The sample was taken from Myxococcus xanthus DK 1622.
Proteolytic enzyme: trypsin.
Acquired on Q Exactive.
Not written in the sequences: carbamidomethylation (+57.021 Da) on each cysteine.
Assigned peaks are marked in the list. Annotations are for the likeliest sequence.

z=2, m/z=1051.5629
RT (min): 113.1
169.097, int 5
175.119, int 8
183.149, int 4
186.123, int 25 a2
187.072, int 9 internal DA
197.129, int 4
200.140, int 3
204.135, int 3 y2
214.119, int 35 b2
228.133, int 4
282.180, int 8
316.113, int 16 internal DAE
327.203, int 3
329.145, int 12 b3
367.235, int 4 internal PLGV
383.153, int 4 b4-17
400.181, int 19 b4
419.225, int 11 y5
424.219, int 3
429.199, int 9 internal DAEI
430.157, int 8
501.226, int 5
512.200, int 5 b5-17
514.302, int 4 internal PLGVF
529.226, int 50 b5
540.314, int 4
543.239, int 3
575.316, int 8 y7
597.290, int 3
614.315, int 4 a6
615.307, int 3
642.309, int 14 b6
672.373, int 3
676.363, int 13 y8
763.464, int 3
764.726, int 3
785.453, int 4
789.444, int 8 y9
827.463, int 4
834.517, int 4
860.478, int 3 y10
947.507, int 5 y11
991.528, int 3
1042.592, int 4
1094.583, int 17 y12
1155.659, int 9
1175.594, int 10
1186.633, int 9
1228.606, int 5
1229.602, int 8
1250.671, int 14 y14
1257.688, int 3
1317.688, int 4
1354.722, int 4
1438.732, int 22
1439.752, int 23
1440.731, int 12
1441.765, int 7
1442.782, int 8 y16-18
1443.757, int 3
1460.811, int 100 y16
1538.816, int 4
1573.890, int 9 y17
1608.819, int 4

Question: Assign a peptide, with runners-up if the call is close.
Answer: NVDAEIPLGVFSAITGVSGAGK
Match confidence: high
Close rivals: n/a